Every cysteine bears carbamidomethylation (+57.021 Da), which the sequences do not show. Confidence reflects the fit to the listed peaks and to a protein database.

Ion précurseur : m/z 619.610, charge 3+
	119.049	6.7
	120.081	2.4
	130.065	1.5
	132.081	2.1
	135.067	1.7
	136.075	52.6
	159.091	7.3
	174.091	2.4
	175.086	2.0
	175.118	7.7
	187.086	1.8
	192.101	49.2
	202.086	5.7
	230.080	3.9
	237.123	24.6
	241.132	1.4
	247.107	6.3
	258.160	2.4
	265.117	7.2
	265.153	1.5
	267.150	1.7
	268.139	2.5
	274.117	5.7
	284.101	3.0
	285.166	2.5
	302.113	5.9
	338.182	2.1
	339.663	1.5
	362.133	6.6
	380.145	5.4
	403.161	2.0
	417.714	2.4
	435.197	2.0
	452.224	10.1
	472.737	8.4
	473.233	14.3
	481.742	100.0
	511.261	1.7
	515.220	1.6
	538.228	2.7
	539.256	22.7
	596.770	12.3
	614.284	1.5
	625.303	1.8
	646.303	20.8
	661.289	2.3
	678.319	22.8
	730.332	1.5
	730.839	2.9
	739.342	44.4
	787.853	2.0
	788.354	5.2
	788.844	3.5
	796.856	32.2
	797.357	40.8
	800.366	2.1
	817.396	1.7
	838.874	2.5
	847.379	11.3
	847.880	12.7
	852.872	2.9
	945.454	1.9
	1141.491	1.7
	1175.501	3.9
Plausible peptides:
1) YTDWVDDQRPENYR 0.99
Modified residues: none | Calculated monoisotopic mass: 1855.8125 Da | Intensity explained: 82% | Bond coverage: 12 of 13 | From protein: Cholinesterase (BCHE, P06276) | Location: 401-414 | Protein's organism: Homo sapiens | Measured neutral mass: 1855.808 Da
Marked peaks: 175.118 [y_1], 338.182 [y_2], 452.224 [y_3], 678.319 [y_5], 339.663 [y_5++], 417.714 [y_6++], 481.742 [y_7++], 539.256 [y_8++], 596.770 [y_9++], 646.303 [y_10++], 739.342 [y_11++], 796.856 [y_12++], 847.379 [y_13++], 265.117 [b_2], 380.145 [b_3], 435.197 [y_3-NH3], 661.289 [y_5-NH3], 817.396 [y_6-NH3], 945.454 [y_7-NH3], 472.737 [y_7-H2O++], 473.233 [y_7-NH3++], 1175.501 [y_9-NH3], 730.332 [y_11-H2O++], 787.853 [y_12-H2O++], 838.874 [y_13-NH3++], 247.107 [b_2-H2O], 362.133 [b_3-H2O], 237.123 [a_2], 274.117 [internal DW-CO], 285.166 [internal QR], 302.113 [internal DW], 403.161 [internal TDW], 511.261 [internal QRPE], 515.220 [internal DDQR], 136.075 [Imm-Y], 159.091 [Imm-W], 797.357 [y_12++ isotope], 847.880 [y_13++ isotope]

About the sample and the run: Biological source: Homo sapiens. How were the ions fragmented? By HCD.